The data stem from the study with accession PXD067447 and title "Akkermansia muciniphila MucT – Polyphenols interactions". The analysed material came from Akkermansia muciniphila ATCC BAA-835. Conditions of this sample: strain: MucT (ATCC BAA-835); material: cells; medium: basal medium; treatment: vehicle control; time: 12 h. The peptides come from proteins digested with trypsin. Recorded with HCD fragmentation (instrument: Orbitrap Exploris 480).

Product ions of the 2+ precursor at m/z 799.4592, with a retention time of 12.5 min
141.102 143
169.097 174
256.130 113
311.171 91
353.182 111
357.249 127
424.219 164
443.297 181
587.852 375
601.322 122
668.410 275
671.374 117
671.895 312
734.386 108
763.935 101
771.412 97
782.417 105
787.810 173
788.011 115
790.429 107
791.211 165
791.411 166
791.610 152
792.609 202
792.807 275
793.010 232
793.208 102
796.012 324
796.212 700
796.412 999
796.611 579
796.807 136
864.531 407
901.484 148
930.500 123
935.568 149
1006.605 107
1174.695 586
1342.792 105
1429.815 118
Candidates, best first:
1. APSPAPAAAPVPQPAKK (confidence 99%)
Matched intensity: 42%
Backbone bonds with an ion: 10 of 16
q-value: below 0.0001
Taxon: Akkermansia muciniphila
Peak annotations: 1174.695 y12+, 864.531 y8+, 587.852 y12++, 671.895 y14++, 668.410 y6+, 443.297 y4+, 169.097 b2+, 424.219 b5+, 935.568 y9+, 141.102 a2+, 930.500 b11+, 1429.815 y15+, 256.130 b3+, 353.182 b4+, 734.386 b9+, 1006.605 y10+, 1342.792 y14+, 763.935 y16++, 311.171 int APAA